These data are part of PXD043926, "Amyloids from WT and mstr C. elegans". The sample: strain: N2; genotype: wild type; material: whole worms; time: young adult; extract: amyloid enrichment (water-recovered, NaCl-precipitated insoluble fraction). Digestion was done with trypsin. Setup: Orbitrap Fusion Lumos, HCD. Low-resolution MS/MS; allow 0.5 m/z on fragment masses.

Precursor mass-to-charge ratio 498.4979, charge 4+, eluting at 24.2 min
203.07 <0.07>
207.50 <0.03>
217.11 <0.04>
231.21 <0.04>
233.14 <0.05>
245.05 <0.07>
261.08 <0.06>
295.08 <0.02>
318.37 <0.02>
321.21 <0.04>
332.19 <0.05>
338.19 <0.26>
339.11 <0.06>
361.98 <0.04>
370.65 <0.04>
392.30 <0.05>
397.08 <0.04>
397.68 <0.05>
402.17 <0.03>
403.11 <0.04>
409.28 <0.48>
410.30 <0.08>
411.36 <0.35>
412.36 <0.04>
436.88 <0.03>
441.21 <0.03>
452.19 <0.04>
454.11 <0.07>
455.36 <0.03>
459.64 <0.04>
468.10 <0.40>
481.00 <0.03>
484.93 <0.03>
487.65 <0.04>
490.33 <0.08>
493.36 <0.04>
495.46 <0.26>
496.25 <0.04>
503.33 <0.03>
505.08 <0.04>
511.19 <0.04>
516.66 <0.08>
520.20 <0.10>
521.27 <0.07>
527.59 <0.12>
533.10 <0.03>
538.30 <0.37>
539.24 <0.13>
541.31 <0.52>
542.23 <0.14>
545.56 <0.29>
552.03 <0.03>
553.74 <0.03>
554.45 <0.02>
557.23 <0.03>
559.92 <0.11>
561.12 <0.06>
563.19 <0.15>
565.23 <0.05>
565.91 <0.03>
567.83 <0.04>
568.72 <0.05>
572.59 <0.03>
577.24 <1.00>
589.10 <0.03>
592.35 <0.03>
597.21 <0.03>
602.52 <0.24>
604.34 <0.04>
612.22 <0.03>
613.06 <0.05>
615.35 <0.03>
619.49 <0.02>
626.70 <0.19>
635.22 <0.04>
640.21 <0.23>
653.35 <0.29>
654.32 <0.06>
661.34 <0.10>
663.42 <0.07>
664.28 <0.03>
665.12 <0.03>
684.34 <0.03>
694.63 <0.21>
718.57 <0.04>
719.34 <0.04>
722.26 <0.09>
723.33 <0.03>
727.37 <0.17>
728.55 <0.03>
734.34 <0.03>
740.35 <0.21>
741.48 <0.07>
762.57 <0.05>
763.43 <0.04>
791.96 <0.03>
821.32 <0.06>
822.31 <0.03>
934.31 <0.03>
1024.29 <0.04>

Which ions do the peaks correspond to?
338.19 -> y2 +YR, 409.28 -> y3 +A, 538.30 -> y4 +E, 653.35 -> y5 +D, 740.35 -> y6 +S, 490.33 -> b4, 684.34 -> b6 +PP, 411.36 -> b7²⁺ +H, 468.10 -> b8²⁺ +L, 541.31 -> b9²⁺ +F, 577.24 -> b10²⁺ +A, 626.70 -> b11²⁺ +V, 727.37 -> b13²⁺ +SD, 722.26 -> y6-H2O, 520.20 -> y4-H2O or y9-H2O²⁺, 661.34 -> b12-NH3²⁺ or b12-H2O²⁺, 410.30 -> y3 isotope, 539.24 -> y4 isotope, 741.48 -> y6 isotope

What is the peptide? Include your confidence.
KTEMPPHLFAVSDEAYR
Conf.: 99%

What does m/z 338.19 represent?
m/z 338.19 represents y2, namely the last 2 residues (YR), charge 1+.

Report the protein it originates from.
Myosin-4 (unc-54, P02566), residues 143 to 159.

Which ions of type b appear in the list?
b4, b6, b7, b8, b9, b10, b11 and b13.

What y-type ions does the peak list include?
y2, y3, y4, y5 and y6.